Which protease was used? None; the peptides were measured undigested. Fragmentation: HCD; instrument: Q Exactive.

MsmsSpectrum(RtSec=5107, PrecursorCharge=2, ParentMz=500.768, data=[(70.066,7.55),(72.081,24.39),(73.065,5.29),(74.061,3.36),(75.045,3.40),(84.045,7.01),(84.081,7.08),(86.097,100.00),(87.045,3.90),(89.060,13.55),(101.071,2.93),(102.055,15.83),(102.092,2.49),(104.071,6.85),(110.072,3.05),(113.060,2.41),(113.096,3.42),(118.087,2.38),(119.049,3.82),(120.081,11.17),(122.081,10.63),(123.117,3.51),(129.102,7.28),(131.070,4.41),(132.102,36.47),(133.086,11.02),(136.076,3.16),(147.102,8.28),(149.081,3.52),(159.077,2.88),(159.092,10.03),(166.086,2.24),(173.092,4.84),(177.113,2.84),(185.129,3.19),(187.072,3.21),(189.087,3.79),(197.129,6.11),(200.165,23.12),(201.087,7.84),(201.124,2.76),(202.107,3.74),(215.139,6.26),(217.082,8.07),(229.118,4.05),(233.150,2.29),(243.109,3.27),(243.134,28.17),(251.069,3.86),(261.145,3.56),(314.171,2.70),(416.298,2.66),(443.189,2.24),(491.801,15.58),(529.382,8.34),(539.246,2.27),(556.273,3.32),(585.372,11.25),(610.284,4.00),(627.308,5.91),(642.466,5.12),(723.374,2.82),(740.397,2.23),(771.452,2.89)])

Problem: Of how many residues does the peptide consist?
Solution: Residues: 9.

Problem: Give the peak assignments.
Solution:
132.102,y1 +L
261.145,y2 +E
201.087,b2 +AE
443.189,b4 +NQ
556.273,b5 +L
627.308,b6 +A
740.397,b7 +L
243.134,y2-H2O
539.246,b5-NH3
610.284,b6-NH3
723.374,b7-NH3
173.092,a2
314.171,internal-ALE
84.045,Imm-E-H2O
86.097,Imm-L/I
101.071,Imm-Q
102.055,Imm-E

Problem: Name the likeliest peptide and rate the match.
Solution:
#1 AENQLALEL | confident

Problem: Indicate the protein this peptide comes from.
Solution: Rho GTPase-activating protein 17 (ARHGAP17, Q68EM7), residues 100 to 108.